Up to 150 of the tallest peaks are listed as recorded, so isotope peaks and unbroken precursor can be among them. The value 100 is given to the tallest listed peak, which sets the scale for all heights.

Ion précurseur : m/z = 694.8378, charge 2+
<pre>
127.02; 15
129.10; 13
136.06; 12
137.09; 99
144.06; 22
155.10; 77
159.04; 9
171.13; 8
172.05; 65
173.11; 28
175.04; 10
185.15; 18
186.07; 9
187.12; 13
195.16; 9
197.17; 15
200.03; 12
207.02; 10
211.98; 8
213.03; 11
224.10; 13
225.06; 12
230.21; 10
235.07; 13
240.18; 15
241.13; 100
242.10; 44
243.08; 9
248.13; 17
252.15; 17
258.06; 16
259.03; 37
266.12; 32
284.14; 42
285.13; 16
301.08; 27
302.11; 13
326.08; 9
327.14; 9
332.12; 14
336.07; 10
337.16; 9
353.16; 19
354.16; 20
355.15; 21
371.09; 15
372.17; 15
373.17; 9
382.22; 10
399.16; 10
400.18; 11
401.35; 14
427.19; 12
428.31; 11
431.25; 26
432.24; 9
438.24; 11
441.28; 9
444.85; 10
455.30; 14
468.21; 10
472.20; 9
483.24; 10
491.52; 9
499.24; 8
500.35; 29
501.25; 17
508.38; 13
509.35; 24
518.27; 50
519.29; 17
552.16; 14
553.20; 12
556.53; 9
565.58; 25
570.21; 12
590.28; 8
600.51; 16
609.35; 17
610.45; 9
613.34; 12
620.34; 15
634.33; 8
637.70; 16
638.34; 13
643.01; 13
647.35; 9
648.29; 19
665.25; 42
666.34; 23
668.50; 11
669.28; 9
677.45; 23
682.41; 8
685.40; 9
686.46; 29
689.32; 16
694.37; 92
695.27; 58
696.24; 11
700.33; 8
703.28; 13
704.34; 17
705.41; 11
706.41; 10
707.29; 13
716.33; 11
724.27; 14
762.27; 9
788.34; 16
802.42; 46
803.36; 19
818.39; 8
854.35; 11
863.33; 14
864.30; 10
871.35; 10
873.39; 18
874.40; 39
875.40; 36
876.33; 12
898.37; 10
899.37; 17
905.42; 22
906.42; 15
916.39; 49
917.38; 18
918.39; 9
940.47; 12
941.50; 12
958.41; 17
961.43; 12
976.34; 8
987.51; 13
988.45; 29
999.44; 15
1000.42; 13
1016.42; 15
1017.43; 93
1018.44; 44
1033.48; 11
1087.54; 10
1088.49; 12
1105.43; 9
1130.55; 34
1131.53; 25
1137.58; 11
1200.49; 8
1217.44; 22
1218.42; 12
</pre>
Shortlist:
1. NGSLTNHFSFEK[Label:13C(6)15N(2)]	0.99
Mods: a heavy SILAC label on K12
Formula: C55[13C]6H89N15[15N]2O20
Monoisotopic mass: 1387.6612 Da
Error: -0.1 ppm
Intensity explained: 40%
Backbone bonds with an ion: 10 of 11
Source protein: Trifunctional purine biosynthetic protein adenosine-3 (GART, P22102)
Residues: 794-805
Precursor neutral mass: 1387.661 Da
Stretches of unproven order: N1-G2
Interpreted peaks: 155.10 (y1) | 284.14 (y2) | 431.25 (y3) | 518.27 (y4) | 665.25 (y5) | 802.42 (y6) | 916.39 (y7) | 1017.43 (y8) | 1130.55 (y9) | 172.05 (b2) | 259.03 (b3) | 372.17 (b4) | 724.27 (b7) | 871.35 (b8) | 958.41 (b9) | 1105.43 (b10) | 137.09 (y1-H2O) | 266.12 (y2-H2O) | 647.35 (y5-H2O) | 648.29 (y5-NH3) | 241.13 (b3-H2O) | 354.16 (b4-H2O) | 355.15 (b4-NH3) | 570.21 (b6-NH3) | 707.29 (b7-NH3) | 854.35 (b8-NH3) | 1088.49 (b10-NH3) | 144.06 (a2) | 432.24 (y3 isotope) | 519.29 (y4 isotope) | 666.34 (y5 isotope) | 803.36 (y6 isotope) | 917.38 (y7 isotope) | 1018.44 (y8 isotope) | 1131.53 (y9 isotope)

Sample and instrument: Organism(s): Homo sapiens. Data acquired on Orbitrap Fusion. Fragment m/z values are accurate only to about 0.5.